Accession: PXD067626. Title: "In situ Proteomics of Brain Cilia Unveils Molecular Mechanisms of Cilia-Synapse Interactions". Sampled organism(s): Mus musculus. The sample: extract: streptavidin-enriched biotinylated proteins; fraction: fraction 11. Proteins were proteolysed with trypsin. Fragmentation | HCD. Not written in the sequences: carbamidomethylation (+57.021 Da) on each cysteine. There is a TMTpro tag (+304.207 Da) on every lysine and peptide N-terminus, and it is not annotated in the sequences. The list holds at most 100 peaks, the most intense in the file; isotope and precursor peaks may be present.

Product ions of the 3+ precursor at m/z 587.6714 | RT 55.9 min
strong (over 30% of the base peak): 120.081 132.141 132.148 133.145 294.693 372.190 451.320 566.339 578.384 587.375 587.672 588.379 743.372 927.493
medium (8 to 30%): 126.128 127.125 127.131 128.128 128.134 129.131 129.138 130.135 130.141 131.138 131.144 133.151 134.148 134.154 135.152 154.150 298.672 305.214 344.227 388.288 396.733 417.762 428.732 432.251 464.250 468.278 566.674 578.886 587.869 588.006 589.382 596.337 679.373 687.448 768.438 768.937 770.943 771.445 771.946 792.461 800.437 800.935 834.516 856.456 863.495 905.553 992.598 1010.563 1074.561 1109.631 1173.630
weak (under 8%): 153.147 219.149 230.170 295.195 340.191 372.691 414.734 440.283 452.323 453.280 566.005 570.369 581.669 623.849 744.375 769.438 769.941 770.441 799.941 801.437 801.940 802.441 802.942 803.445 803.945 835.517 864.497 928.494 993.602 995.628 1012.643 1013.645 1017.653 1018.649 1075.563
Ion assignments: y1 (451.320); y2^2 (294.693); y3 (687.448); y3^2 (344.227); y4 (834.516); y4^2 (417.762); y5 (905.553); y5^2 (453.280); b1 (468.278); b2 (596.337); b3 (743.372); b4 (856.456); b5 (927.493); b6 (1074.561); b7 (1173.630); y2-18 (570.369); b3-64 (679.373); b4-64 (792.461); b5-64 (863.495); b6-64 (1010.563); b7-64 (1109.631); a1 (440.283); precursor-64^3 (566.339); precursor-18^3 (581.669); precursor^3 (587.672); immonium F (120.081); intact tag (305.214); tag reporter (126.128); tag reporter (127.125); tag reporter (127.131); tag reporter (128.128); tag reporter (128.134); tag reporter (129.131); tag reporter (129.138); tag reporter (130.135); tag reporter (130.141); tag reporter (131.138); tag reporter (131.144); tag reporter (132.141); tag reporter (132.148); tag reporter (133.145); tag reporter (133.151); tag reporter (134.148); tag reporter (134.154); tag reporter (135.152); y2^2+i (295.195); y1+i (452.323); precursor-64^3+i (566.674); precursor^3+i (588.006); b3+i (744.375); y4+i (835.517); b5-64+i (864.497); b5+i (928.494); b6+i (1075.563)
Assignment: YQM(ox)LAFVHK
Confidence: 99%
Chemical formula: C70[13C]14H131N15[15N]4O19S | Mass error: -0.9 ppm | Source protein: ARF GTPase-activating protein GIT1 (Git1, Q68FF6) | Residues: 111-119 | Organism: Mus musculus | Measured neutral mass: 1759.992 Da | Residues the ladder does not order: none